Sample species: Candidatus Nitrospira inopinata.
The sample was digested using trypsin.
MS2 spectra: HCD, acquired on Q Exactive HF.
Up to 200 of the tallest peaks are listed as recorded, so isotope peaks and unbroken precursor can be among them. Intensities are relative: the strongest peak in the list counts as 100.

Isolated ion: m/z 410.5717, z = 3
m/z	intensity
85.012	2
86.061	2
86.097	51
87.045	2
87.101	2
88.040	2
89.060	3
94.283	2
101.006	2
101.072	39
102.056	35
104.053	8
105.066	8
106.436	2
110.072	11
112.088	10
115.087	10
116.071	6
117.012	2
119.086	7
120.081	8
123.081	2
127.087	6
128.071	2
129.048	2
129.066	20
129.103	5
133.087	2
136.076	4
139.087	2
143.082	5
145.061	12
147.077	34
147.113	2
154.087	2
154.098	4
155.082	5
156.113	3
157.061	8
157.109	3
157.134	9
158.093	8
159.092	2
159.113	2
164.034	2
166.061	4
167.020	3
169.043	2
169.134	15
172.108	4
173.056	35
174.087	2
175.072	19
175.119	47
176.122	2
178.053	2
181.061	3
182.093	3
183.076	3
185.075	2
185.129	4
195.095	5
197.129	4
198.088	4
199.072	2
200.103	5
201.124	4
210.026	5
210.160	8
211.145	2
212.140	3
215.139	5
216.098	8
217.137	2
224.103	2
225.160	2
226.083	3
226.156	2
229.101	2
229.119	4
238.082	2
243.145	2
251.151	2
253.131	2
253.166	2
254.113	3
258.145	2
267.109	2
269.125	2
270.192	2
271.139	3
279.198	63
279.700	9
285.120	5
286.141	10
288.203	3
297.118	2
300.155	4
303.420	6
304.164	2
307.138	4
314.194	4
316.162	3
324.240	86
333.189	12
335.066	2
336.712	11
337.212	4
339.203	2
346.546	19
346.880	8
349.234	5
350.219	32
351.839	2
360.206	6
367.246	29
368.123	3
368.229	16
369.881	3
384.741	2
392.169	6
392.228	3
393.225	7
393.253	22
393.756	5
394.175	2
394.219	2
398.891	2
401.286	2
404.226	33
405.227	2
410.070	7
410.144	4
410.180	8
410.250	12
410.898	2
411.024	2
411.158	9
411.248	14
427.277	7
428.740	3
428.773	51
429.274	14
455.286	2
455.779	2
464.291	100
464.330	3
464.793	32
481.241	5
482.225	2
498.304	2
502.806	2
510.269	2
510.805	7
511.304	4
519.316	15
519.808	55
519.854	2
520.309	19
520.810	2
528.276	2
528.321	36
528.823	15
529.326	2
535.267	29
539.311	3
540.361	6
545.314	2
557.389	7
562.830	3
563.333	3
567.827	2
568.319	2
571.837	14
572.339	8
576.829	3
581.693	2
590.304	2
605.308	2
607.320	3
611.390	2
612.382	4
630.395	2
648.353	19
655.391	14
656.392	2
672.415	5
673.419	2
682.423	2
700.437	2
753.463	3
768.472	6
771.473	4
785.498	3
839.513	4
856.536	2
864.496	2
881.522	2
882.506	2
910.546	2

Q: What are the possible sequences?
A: SSQAALDLLRR (confidence 99%)

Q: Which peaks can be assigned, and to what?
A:
175.119  y1
557.389  y4
279.198  y4(2+)
672.415  y5
336.712  y5(2+)
785.498  y6
393.253  y6(2+)
856.536  y7
428.773  y7(2+)
464.291  y8(2+)
528.321  y9(2+)
571.837  y10(2+)
175.072  b2
157.109  y1-H2O
158.093  y1-NH3
314.194  y2-NH3
427.277  y3-NH3
540.361  y4-NH3
655.391  y5-NH3
768.472  y6-NH3
384.741  y6-NH3(2+)
839.513  y7-NH3
910.546  y8-NH3
455.286  y8-H2O(2+)
455.779  y8-NH3(2+)
519.316  y9-H2O(2+)
519.808  y9-NH3(2+)
562.830  y10-H2O(2+)
157.061  b2-H2O
285.120  b3-H2O
147.077  a2
115.087  internal AA-CO
143.082  internal AA
157.134  internal AL-CO
172.108  internal QA-CO
185.129  internal AL
198.088  internal SQ-H2O
200.103  internal QA
201.124  internal LD-CO
216.098  internal SQ
229.119  internal LD
270.192  internal LR
271.139  internal QAA
300.155  internal ALD
498.304  internal DLLR
86.097  imm L/I
88.040  imm D
101.072  imm Q
112.088  imm R-NH3
87.101  imm L/I isotope
176.122  y1 isotope
279.700  y4(2+) isotope
337.212  y5(2+) isotope
393.756  y6(2+) isotope
429.274  y7(2+) isotope
464.793  y8(2+) isotope
520.309  y9-NH3(2+) isotope
520.810  y9-NH3(2+) 2nd isotope
528.823  y9(2+) isotope
529.326  y9(2+) 2nd isotope
563.333  y10-H2O(2+) isotope
572.339  y10(2+) isotope
656.392  y5-NH3 isotope
673.419  y5 isotope

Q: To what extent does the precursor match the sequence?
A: We calculate m/z 410.5702, so the error is +3.6 ppm.

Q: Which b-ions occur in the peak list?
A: b2.